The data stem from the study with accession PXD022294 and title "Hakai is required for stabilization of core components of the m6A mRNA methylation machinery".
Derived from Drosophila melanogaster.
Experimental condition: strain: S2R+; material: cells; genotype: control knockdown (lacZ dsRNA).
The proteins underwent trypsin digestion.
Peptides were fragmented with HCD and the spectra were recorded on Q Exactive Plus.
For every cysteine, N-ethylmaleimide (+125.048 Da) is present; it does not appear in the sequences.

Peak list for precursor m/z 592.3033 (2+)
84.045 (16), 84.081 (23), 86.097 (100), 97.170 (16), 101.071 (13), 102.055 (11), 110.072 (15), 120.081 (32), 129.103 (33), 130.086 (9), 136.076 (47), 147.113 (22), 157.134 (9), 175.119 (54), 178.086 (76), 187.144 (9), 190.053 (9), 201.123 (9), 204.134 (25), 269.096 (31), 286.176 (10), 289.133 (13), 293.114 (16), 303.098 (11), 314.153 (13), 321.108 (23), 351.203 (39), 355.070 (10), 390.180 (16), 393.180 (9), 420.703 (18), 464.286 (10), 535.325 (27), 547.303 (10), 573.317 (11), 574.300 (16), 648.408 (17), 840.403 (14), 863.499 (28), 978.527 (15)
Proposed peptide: (+42.01)-YDSQIAIFGK
Match probability: 0.80
Neutral mass: 1182.592 Da
Labelled peaks: 84.045 (imm(Q-17)), 84.081 (imm(K-17)), 86.097 (imm(L/I)), 101.071 (imm(Q)), 120.081 (imm(F)), 129.103 (y1-18), 130.086 (y1-17), 136.076 (imm(Y)), 147.113 (y1), 178.086 (a1), 204.134 (y2), 293.114 (a2), 303.098 (b2-18), 321.108 (b2), 351.203 (y3), 464.286 (y4), 535.325 (y5), 648.408 (y6), 863.499 (y8), 978.527 (y9)